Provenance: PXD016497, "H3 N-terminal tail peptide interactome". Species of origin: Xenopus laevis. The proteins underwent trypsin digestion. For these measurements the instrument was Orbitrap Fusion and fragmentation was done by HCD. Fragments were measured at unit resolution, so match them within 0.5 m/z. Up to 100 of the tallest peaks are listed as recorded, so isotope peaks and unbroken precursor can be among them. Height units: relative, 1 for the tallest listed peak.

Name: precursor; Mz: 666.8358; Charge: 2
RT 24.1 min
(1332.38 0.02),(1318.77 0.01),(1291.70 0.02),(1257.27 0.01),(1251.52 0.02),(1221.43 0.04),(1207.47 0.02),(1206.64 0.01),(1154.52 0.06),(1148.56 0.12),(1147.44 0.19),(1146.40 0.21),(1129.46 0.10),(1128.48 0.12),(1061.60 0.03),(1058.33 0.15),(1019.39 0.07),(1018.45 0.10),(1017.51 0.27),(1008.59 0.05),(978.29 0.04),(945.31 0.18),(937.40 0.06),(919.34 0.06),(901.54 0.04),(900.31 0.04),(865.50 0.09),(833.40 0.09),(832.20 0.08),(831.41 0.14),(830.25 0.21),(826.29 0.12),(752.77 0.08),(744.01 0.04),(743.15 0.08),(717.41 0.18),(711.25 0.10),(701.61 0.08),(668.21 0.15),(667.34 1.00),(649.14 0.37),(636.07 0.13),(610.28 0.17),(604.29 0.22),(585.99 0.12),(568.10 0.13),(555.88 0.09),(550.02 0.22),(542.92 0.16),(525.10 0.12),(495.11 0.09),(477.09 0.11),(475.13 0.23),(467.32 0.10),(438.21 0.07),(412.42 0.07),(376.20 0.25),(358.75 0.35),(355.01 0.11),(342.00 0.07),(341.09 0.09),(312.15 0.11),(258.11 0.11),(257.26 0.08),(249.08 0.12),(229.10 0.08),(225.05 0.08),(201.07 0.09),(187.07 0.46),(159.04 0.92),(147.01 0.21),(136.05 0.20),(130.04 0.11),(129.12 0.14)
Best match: SVEGENLEVTQK
Confidence in the match: almost certain
PTMs: none; Molecular formula: C55H93N15O23; Calculated mass: 1331.6569 Da; Precursor mass error: +0.1 ppm; Cleavages seen: 9 of 11; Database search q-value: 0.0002; From protein: Centromere-associated protein E (cenpe.L, A0A1L8HV01); Protein's organism: Xenopus laevis; Measured neutral mass: 1331.657 Da
What each peak is: 147.01 y1+, 159.04 a2+, 187.07 b2+, 258.11 y2-NH3+, 376.20 y3+, 475.13 y4+, 604.29 y5+, 711.25 b7-H2O+, 717.41 y6+, 831.41 y7+, 1017.51 y9+, 1018.45 y9+ 13C, 1058.33 b10+, 1128.48 y10-H2O+, 1146.40 y10+, 1147.44 y10+ 13C